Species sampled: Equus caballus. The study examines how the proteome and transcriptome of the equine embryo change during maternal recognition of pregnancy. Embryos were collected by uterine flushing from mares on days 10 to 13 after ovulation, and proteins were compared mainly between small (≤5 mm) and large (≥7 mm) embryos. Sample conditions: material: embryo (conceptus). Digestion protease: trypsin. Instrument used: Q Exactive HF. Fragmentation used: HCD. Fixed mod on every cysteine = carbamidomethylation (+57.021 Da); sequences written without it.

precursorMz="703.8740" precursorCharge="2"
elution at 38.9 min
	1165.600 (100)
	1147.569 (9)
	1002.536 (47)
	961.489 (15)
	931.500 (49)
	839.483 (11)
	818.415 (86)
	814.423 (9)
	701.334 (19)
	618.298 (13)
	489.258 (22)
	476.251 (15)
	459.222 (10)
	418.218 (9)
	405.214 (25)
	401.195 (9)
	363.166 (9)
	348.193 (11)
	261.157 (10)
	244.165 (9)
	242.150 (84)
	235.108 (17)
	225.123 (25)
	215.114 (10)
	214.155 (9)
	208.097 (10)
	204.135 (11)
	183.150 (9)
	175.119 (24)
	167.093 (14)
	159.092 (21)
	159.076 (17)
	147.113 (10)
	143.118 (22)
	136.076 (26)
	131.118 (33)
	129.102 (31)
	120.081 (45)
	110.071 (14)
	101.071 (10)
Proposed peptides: no reliable match